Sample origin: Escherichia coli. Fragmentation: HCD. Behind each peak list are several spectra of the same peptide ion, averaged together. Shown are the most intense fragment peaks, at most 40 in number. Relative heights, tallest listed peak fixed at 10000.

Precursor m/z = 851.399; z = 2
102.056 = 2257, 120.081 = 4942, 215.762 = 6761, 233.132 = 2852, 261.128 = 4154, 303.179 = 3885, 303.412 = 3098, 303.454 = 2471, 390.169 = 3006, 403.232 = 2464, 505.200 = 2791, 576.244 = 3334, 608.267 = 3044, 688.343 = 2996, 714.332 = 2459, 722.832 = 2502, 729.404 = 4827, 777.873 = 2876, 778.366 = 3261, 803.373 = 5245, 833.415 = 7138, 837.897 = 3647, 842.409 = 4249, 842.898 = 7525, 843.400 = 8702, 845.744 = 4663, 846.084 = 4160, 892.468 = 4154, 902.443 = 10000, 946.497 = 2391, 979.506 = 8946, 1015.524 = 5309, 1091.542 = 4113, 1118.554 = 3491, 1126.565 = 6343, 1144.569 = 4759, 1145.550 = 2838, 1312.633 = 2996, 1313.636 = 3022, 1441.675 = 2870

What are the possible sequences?
M(ox)LEDAFSYANQLGAR
Chance of being right: 99%

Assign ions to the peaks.
303.18  y3
729.40  y7
892.47  y8
979.51  y9
1126.57  y10
1312.63  y12
1441.68  y13
777.87  y14^2
261.13  b2
390.17  b3
505.20  b4
576.24  b5
233.13  a2
842.41  prec-18^2
842.90  prec-17^2
102.06  immonium E
120.08  immonium F
778.37  y14^2 iso1
843.40  prec-17^2 iso1
1313.64  y12 iso1

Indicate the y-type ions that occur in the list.
y3, y7, y8, y9, y10, y12, y13 and y14.

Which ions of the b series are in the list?
b2, b3, b4 and b5.

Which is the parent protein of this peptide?
Ribonucleoside-diphosphate reductase 2 subunit alpha (nrdE, P39452), residues 237 to 251.

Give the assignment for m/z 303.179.
The peak at m/z 303.179 comes from y3, that is, the last 3 residues (GAR), charge 1+.